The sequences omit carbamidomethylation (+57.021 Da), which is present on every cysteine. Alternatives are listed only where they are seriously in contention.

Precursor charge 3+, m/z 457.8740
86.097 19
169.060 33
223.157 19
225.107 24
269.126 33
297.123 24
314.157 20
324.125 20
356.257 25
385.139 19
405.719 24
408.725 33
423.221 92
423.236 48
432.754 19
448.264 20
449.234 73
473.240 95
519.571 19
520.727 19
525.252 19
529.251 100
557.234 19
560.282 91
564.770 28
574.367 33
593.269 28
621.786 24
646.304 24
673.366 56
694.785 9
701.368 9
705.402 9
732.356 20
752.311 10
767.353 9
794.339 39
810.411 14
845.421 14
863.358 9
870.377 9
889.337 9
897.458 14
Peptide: EGGACSHLSPNSR (confidence 99%)
Monoisotopic mass: 1370.5997 Da; Mass error: +0.3 ppm; Share of listed intensity explained: 53%; Bond coverage: 9 of 12; Protein match: Semaphorin-6A (SEMA6A, Q9H2E6); Protein's organism: Homo sapiens; Measured neutral mass: 1370.600 Da; Residues the ladder does not order: P10-R13
Peak labels: 86.10 [imm. L/I], 169.06 [b2-H2O], 297.12 [b4-H2O], 405.72 [y7++], 449.23 [y8++], 473.24 [y4], 520.73 [y9-NH3++], 529.25 [y9++], 560.28 [y5], 564.77 [y10++], 593.27 [y11++], 621.79 [y12++], 673.37 [y6], 794.34 [b8-H2O], 810.41 [y7], 897.46 [y8]

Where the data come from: The biological material was derived from Homo sapiens. For digestion, trypsin was used. For these measurements the instrument was TripleTOF 5600.